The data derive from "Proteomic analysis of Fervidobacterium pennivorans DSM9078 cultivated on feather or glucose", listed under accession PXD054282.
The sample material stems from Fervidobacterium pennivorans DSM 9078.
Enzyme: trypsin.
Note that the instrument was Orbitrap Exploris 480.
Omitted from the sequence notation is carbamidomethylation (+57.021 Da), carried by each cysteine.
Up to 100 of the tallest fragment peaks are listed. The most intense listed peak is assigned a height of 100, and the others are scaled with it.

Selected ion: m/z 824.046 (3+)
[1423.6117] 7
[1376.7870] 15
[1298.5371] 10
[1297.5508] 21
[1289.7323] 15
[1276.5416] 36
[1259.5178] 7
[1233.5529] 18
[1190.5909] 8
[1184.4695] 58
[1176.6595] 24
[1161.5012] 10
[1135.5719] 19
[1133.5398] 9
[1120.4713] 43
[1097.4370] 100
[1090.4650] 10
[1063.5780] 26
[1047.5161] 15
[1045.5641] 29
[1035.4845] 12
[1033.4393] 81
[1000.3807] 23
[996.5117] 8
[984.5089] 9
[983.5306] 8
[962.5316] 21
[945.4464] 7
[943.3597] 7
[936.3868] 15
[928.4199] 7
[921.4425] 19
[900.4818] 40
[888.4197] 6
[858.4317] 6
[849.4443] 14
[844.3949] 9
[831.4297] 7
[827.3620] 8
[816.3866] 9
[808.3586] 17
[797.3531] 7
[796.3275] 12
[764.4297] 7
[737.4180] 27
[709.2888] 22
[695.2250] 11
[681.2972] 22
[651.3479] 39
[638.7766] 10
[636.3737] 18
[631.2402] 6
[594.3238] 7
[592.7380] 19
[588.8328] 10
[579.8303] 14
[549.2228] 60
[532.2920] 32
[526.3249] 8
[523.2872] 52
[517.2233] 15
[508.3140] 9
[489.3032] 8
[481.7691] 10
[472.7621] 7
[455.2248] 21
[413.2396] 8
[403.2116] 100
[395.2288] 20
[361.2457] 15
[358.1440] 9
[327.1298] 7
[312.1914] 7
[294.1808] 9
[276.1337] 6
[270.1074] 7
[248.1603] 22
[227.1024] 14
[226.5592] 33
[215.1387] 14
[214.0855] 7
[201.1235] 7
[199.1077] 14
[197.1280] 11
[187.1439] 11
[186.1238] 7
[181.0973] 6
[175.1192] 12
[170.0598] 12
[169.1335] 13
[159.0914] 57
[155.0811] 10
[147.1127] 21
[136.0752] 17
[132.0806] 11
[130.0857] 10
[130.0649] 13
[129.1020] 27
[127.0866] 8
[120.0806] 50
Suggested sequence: WSDGREITSEDFM[Oxidation]YTFQLTK
Confidence: very high, 99%
Mods: oxidation on M13; Calculated monoisotopic mass: 2469.1158 Da; Bonds covered: 11 of 19; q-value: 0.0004; Protein match: ABC-type dipeptide transport system, periplasmic component (Ferpe_0409, H9UAK6); Neutral mass: 2469.116 Da
Explained peaks:
- imm. W, 159.0914
- imm. F, 120.0806
- y7, 900.4818
- b11, 1276.5416
- y1-H2O, 129.1020
- y6, 737.4180
- y2, 248.1603
- y1, 147.1127
- y5, 636.3737
- imm. Y, 136.0752
- y3, 361.2457
- y8, 1047.5161
- y1-NH3, 130.0857
- b11++, 638.7766
- b7, 844.3949
- y4, 489.3032
- b7-NH3, 827.3620
- b8, 945.4464
- b12, 1423.6117
- b11-NH3, 1259.5178
- b8-NH3, 928.4199